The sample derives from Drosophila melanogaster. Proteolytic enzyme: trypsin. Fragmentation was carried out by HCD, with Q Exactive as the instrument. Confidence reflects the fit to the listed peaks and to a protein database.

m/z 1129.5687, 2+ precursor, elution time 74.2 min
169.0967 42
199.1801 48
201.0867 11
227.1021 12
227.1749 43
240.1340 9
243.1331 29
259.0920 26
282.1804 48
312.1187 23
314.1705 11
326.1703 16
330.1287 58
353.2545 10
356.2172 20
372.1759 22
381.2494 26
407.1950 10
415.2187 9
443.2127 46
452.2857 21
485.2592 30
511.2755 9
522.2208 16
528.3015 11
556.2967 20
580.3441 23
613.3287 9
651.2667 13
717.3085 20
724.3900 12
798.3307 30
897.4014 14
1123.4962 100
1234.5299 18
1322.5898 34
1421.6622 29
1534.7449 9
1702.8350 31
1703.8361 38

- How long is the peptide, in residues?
  It contains 20 residues.

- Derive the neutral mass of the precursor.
  Neutral mass: 2257.123 Da; formula: (m/z − 1.00728) × 2.

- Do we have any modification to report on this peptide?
  The answer is no.

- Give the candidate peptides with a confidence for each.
  1) IIEEAPAIVAQPEVFEDMEK, 99%

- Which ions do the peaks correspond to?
  y3 +MEK	407.1950
y4 +D	522.2208
y5 +E	651.2667
y6 +F	798.3307
y7 +V	897.4014
y9 +PE	1123.4962
y11 +AQ	1322.5898
y12 +V	1421.6622
y13 +I	1534.7449
y15 +PA	1702.8350
b2 +II	227.1749
b3 +E	356.2172
b4 +E	485.2592
b5 +A	556.2967
b7 +PA	724.3900
y10-NH3	1234.5299
a2	199.1801
a5	528.3015
int AP	169.0967
int EA	201.0867
int PE	227.1021
int APA	240.1340
int IE	243.1331
int EE	259.0920
int PAI	282.1804
int EEA-H2O	312.1187
int PEV	326.1703
int EEA	330.1287
int IEE	372.1759
int PAIV	381.2494
int IEEA	443.2127
int PAIVA	452.2857
int PAIVAQ	580.3441
int PEVFED	717.3085
y15 iso1	1703.8361

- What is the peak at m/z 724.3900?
  What appears at m/z 724.3900 is b7, namely the first 7 residues (IIEEAPA), charge 1+.